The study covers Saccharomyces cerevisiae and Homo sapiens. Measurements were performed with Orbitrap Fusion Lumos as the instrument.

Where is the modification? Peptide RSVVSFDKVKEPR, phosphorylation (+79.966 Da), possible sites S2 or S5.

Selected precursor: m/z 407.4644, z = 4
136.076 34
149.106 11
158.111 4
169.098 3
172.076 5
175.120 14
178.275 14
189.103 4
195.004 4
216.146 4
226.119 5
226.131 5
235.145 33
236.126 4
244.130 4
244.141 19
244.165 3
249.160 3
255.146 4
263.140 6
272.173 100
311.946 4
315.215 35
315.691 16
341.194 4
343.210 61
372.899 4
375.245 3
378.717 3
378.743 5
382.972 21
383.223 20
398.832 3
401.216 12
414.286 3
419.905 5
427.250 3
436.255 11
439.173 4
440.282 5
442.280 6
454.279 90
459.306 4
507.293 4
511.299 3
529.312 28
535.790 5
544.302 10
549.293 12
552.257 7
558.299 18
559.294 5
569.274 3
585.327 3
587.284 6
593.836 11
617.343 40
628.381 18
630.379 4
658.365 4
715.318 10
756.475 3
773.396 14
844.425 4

The peptide is RSVVS[+79.9663]FDKVKEPR; the site is S5. S5 fits b2+ at 244.141, b3+ at 343.210 and b4+ at 442.280; the alternative, S2, fails to.

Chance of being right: 99%
Ion assignments:
  175.12 y1+
  272.17 y2+
  401.22 y3+
  529.31 y4+
  628.38 y5+
  756.48 y6+
  378.74 y6++
  436.26 y7++
  244.14 b2+
  343.21 b3+
  442.28 b4+
  255.15 y2-NH3+
  427.25 y7-H2O++
  544.30 y9-H3PO4++
  593.84 y10-H3PO4++
  226.13 b2-H2O+
  511.30 b5-H3PO4+
  658.37 b6-H3PO4+
  773.40 b7-H3PO4+
  216.15 a2+
  315.22 a3+
  414.29 a4+
  382.97 precursor-H3PO4++++
  244.13 internal DK
  383.22 precursor-H3PO4++++ M+1